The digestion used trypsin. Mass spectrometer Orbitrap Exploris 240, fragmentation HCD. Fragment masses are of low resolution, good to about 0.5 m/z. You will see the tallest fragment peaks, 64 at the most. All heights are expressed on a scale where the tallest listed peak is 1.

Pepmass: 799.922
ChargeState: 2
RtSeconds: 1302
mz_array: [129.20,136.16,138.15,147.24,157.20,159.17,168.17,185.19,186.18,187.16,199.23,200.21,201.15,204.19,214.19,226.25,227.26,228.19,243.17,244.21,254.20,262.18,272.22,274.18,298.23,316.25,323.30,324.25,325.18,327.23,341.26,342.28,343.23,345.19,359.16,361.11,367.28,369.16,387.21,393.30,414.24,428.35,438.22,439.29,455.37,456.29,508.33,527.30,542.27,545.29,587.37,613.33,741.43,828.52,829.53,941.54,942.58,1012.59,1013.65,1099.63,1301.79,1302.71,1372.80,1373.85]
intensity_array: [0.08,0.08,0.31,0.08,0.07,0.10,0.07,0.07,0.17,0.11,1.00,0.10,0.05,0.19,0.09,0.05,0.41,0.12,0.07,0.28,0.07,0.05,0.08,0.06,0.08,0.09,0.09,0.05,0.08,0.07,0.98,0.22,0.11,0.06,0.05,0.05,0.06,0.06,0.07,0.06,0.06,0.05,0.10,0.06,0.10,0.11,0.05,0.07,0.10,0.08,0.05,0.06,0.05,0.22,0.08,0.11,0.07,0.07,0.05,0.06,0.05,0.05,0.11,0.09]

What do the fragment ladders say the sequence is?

For the precursor at m/z 799.922 in charge state 2+, the neutral mass is 1597.829 Da.

y ladder, read from the C-terminal end, beginning with water plus a proton (19.018):
y1 147.24: +128.22 = K/Q
y2 244.21: +96.97 = P
y3 341.26: +97.05 = P
y4 455.37: +114.11 = N
y5 542.27: +86.90 = S
y6 613.33: +71.06 = A
y7 741.43: +128.10 = K/Q
y8 828.52: +87.09 = S
y9 941.54: +113.02 = L/I
y10 1012.59: +71.05 = A
y11 1099.63: +87.04 = S
y13 1301.79: +202.16 = possibly A + M, or C + V, or D + S, or T + T
y14 1372.80: +71.01 = A
The gap from the last y ion to the whole peptide (MH+) is 226.04, which corresponds to possibly E + P, or L/I + L/I

b series read N-terminus first; origin at a proton (1.007):
b2 227.26: +226.25 = possibly E + P, or L/I + L/I
b3 298.23: +70.97 = A
b? 587.37: +289.14 = possibly C + W

The steps fix [226.25]A[202.16]SALS(K/Q)ASNPP(K/Q), where a mass stands for residues that they leave open. L stands for leucine or isoleucine, which have the same mass.

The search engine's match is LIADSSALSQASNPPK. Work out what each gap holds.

Gap 226.25 -> LI (226.168)
Gap 202.16 -> DS (202.059)
Whole peptide: calculated 1597.831 Da, measured 1597.829.

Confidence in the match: 0.99
Peak labels: 129.20: y1-H2O, 147.24: y1, 199.23: a2, 226.25: y2-H2O, 227.26: b2, 244.21: y2, 298.23: b3, 323.30: y3-H2O, 341.26: y3, 438.22: y4-NH3, 455.37: y4, 542.27: y5, 587.37: b6, 613.33: y6, 741.43: y7, 828.52: y8, 829.53: y8 13C, 941.54: y9, 942.58: y9 13C, 1012.59: y10, 1013.65: y10 13C, 1099.63: y11, 1301.79: y13, 1302.71: y13 13C, 1372.80: y14, 1373.85: y14 13C